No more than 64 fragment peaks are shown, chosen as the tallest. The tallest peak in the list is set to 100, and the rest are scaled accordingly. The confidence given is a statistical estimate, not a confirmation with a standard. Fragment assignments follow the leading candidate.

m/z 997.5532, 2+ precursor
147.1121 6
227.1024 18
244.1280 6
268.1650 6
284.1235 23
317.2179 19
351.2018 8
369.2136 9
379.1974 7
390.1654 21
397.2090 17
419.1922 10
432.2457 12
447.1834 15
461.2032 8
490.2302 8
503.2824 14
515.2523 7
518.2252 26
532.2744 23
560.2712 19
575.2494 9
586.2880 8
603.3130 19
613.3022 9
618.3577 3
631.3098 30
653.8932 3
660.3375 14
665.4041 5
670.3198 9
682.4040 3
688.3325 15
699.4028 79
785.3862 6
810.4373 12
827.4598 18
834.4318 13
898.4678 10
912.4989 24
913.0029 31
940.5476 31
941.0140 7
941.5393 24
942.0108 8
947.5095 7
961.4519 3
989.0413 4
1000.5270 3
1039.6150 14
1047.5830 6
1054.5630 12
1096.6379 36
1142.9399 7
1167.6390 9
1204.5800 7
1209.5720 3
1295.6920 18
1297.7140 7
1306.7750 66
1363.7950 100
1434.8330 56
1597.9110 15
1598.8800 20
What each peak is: 147.1121 is y1, 227.1024 is internal PE, 268.1650 is b3, 284.1235 is internal GPE, 317.2179 is y3, 369.2136 is a4, 379.1974 is b4-H2O, 390.1654 is internal PEY, 397.2090 is b4, 432.2457 is y4, 461.2032 is internal PEYA, 503.2824 is y5, 518.2252 is internal PEYAG, 532.2744 is a5, 560.2712 is b5, 603.3130 is a6, 613.3022 is b6-H2O, 631.3098 is b6, 653.8932 is y13^2, 660.3375 is a7, 670.3198 is b7-H2O, 682.4040 is y14^2, 688.3325 is b7, 699.4028 is y7, 785.3862 is b8, 810.4373 is y8-NH3, 827.4598 is y8, 898.4678 is b9, 912.4989 is y18^2, 913.0029 is y18^2 M+1, 940.5476 is y9, 941.0140 is y19^2, 989.0413 is prec-NH3^2, 1039.6150 is y10, 1054.5630 is b11, 1096.6379 is y11, 1167.6390 is b12, 1295.6920 is b13, 1306.7750 is y13, 1363.7950 is y14, 1434.8330 is y15, 1597.9110 is y16
Best candidate: IGPEYAGPLGVLQPVADGIK, very high, 99%
Formula: C92H148N22O27; Calculated mass: 1993.0884 Da; Error: +1.7 ppm; Matched intensity: 82%; Bond coverage: 17 of 19; Measured neutral mass: 1993.092 Da

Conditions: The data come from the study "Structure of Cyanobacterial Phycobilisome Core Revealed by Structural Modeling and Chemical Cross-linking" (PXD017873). Taxonomy: Synechocystis sp. PCC 6803 substr. GT-S. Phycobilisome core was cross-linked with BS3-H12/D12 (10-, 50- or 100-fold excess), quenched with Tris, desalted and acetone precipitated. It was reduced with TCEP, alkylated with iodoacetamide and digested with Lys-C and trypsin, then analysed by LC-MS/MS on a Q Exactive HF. Digestion enzyme: trypsin. Instrument used: Q Exactive HF.